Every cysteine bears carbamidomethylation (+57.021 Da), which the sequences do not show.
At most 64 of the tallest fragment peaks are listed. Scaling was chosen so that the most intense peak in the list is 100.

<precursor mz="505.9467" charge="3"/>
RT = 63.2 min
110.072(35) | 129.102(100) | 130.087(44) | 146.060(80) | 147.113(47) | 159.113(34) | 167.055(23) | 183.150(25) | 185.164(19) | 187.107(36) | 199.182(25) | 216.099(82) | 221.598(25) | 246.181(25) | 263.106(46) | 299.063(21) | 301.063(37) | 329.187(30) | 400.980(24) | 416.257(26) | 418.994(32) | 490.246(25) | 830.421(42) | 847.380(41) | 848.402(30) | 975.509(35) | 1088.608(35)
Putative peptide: VSQIIKDELDEVK (90%)
Modified residues: none | Formula: C66H114N16O24 | Precursor mass error: -0.6 ppm | Bond coverage: 4 of 12 | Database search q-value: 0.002 | Taxon: Streptococcus pneumoniae | Observed mass: 1514.818 Da
What each peak is: [(129.10, "y1-18"), (147.11, "y1"), (130.09, "y1-17"), (187.11, "b2"), (159.11, "a2"), (490.25, "y4"), (246.18, "y2")]

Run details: The study's record names Streptococcus pneumoniae TIGR4 and Streptococcus pneumoniae D39. Filtered lysates separated on Superdex 75 SEC; fractions 4-5 concentrated (10 kDa cutoff), run on 12% SDS-PAGE, Coomassie-stained bands excised and trypsin-digested; LC-MS/MS on Q Exactive HF. Experimental condition: strain: TIGR4; genotype: wild type; material: cell lysate; extract: size-exclusion fractions 4-5, >10 kDa, SDS-PAGE band. The sample was digested using trypsin. The instrument used was Q Exactive HF.